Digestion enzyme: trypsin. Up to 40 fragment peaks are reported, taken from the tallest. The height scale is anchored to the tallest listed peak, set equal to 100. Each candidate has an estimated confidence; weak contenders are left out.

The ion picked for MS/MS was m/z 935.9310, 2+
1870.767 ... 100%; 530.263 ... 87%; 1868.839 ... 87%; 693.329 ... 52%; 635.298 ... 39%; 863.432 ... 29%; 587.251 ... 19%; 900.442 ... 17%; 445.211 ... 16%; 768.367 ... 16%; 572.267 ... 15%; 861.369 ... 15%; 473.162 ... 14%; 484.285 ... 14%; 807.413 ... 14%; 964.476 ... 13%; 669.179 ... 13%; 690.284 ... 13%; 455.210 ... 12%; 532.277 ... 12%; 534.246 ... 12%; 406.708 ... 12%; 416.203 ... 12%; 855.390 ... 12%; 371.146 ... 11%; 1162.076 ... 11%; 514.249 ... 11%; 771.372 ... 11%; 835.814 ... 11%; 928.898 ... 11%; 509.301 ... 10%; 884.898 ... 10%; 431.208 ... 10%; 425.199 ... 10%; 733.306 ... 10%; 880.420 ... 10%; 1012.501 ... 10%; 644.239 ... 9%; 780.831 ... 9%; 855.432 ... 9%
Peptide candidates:
#1 TLEEMEQFGLYPSGNR - 90%
Modifications: none | Chemical formula: C81H123N21O28S | Theoretical neutral mass: 1869.8567 Da | Precursor mass error: -5.0 ppm | Bonds covered: 5 of 15 | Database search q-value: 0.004 | Neutral mass: 1869.847 Da
Identified fragments:
1870.767 ... 100% [unknown]; 530.263 ... 87% [y5+]; 1868.839 ... 87% [unknown]; 693.329 ... 52% [y6+]; 635.298 ... 39% [unknown]; 863.432 ... 29% [y8+]; 587.251 ... 19% [unknown]; 900.442 ... 17% [unknown]; 445.211 ... 16% [unknown]; 768.367 ... 16% [unknown]; 572.267 ... 15% [unknown]; 861.369 ... 15% [b7+]; 473.162 ... 14% [unknown]; 484.285 ... 14% [unknown]; 807.413 ... 14% [unknown]; 964.476 ... 13% [unknown]; 669.179 ... 13% [unknown]; 690.284 ... 13% [unknown]; 455.210 ... 12% [b4-H2O+]; 532.277 ... 12% [unknown]; 534.246 ... 12% [unknown]; 406.708 ... 12% [unknown]; 416.203 ... 12% [unknown]; 855.390 ... 12% [unknown]; 371.146 ... 11% [unknown]; 1162.076 ... 11% [unknown]; 514.249 ... 11% [unknown]; 771.372 ... 11% [unknown]; 835.814 ... 11% [unknown]; 928.898 ... 11% [unknown]; 509.301 ... 10% [unknown]; 884.898 ... 10% [unknown]; 431.208 ... 10% [unknown]; 425.199 ... 10% [unknown]; 733.306 ... 10% [b6+]; 880.420 ... 10% [unknown]; 1012.501 ... 10% [unknown]; 644.239 ... 9% [unknown]; 780.831 ... 9% [unknown]; 855.432 ... 9% [unknown]